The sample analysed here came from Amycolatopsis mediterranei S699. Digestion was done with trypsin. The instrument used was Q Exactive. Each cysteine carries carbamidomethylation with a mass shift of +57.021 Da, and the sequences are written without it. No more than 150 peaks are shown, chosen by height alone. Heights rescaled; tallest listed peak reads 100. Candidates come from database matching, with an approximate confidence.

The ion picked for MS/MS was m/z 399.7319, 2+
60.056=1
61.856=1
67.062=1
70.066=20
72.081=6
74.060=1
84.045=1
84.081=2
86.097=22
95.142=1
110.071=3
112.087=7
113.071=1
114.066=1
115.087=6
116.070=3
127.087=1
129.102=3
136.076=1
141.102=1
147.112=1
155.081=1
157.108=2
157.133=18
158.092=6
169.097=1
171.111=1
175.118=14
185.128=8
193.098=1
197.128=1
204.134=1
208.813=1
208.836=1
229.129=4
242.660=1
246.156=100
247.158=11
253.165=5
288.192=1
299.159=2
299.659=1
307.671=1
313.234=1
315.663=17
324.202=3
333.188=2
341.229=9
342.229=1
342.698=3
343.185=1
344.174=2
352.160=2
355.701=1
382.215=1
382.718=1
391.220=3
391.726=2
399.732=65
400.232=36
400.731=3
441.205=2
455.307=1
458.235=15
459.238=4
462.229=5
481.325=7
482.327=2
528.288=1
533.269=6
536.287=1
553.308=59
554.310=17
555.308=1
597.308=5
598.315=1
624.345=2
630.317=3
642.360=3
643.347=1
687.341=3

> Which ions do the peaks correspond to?
* 175.12 = y1
* 246.16 = y2
* 458.24 = y4
* 307.67 = y5^2+
* 185.13 = b2
* 341.23 = b3
* 553.31 = b5
* 624.35 = b6
* 157.11 = y1-H2O
* 158.09 = y1-NH3
* 229.13 = y2-NH3
* 441.21 = y4-NH3
* 597.31 = y5-NH3
* 299.16 = y5-NH3^2+
* 355.70 = y6-NH3^2+
* 324.20 = b3-NH3
* 536.29 = b5-NH3
* 157.13 = a2
* 313.23 = a3
* 391.22 = parent-NH3^2+
* 399.73 = parent^2+
* 70.07 = imm(P)
* 86.10 = imm(L/I)
* 112.09 = imm(R-NH3)
* 247.16 = y2 iso1
* 299.66 = y5-NH3^2+ iso1
* 342.23 = b3 iso1
* 391.73 = parent-NH3^2+ iso1
* 400.23 = parent^2+ iso1
* 400.73 = parent^2+ iso2
* 459.24 = y4 iso1
* 554.31 = b5 iso1
* 598.32 = y5-NH3 iso1

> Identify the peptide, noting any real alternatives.
1. ALRPDAR (strong, 85%)
Likely interfering peptide: IGPAEASR, charge 2, m/z 400.72; its peaks: b2 171.11, y3 333.19, y4 462.23, y5 533.27, y6 630.32, y7 687.34